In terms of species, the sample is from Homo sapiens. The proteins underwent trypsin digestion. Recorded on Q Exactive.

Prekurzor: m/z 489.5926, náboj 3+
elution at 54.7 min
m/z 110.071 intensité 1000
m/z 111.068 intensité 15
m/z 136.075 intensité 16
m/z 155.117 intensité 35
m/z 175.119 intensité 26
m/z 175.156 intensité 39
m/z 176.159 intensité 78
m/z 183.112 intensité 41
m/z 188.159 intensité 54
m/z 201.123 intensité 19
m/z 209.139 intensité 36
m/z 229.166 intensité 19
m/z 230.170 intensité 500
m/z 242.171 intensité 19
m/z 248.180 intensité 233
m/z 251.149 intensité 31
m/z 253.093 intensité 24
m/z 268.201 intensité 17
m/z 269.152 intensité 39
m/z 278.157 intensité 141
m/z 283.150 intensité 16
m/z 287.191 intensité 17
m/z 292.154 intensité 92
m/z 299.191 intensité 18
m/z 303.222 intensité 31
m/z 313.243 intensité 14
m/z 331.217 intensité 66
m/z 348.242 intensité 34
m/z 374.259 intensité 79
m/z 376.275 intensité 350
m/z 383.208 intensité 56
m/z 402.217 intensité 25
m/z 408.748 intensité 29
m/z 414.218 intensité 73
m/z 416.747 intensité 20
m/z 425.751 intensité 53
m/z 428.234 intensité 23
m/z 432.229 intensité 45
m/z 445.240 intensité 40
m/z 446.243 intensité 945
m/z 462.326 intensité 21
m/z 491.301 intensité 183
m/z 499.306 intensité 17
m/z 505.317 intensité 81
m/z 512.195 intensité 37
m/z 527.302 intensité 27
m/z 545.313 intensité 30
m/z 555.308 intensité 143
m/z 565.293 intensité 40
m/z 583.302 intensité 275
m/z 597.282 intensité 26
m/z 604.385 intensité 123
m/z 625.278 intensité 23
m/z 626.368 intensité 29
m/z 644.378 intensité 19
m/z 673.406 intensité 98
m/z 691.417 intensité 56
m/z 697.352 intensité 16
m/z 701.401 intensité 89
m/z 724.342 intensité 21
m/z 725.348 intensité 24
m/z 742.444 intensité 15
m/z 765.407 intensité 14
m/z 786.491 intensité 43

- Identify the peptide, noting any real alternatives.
  - (tmt)-TDHLS(ph)LDK(tmt)	0.99

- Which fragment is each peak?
  imm. H = 110.071; whole tag = 230.170; internal HL = 251.149; internal DH = 253.093; b3-18^2 = 283.150; b3^2 = 292.154; a1 = 303.222; b1 = 331.217; y1 = 376.275; b5-98^2 = 383.208; b2-18 = 428.234; b2 = 446.243; y2 = 491.301; a3 = 555.308; b3-18 = 565.293; b3 = 583.302; y3 = 604.385; y4-98 = 673.406; b5-98 = 765.407; y5-98 = 786.491

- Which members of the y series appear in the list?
  y1, y2 and y3.

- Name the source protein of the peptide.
  Arf-GAP with SH3 domain, ANK repeat and PH domain-containing protein 1 (ASAP1, Q9ULH1), residues 906 to 913.